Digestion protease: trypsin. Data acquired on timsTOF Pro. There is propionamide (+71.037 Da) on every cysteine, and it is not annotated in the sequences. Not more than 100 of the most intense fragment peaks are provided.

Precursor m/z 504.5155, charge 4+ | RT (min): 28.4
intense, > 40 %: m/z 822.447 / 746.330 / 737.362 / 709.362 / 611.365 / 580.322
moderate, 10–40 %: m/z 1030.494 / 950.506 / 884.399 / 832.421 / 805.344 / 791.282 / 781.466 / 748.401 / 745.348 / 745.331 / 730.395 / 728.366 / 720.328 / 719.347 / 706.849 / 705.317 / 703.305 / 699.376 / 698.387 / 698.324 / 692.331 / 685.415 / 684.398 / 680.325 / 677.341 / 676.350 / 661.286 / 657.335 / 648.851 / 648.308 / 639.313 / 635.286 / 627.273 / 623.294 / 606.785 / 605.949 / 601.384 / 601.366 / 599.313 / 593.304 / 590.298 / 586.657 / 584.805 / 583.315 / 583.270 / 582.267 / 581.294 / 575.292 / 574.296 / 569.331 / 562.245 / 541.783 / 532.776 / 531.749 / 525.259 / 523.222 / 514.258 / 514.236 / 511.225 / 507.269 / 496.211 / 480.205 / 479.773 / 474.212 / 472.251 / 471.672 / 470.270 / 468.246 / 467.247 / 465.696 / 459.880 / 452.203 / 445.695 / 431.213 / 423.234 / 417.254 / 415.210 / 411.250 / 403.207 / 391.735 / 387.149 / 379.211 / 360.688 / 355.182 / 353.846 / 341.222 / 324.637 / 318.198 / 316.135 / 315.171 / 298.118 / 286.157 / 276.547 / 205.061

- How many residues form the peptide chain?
  The peptide is 16 residues long.

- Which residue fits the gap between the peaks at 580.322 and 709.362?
  Gap 129.040: glutamate (E), residue mass 129.043.

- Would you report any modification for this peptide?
  No, nothing to report.

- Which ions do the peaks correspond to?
  417.254 = y3; 580.322 = y4; 709.362 = y5; 355.182 = y5++; 822.447 = y6; 950.506 = y7; 532.776 = y8++; 379.211 = b3; 507.269 = b4; 737.362 = b6; 692.331 = y5-NH3; 403.207 = y6-NH3++; 574.296 = y9-H2O++; 590.298 = b5-H2O; 719.347 = b6-H2O; 720.328 = b6-NH3; 832.421 = b7-H2O; 467.247 = b8-H2O++

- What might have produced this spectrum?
  - LQHQTELTNQLEYNKR 0.99

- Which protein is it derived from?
  Serine/threonine-protein kinase TAO1 (TAOK1, Q7L7X3), residues 680 to 695.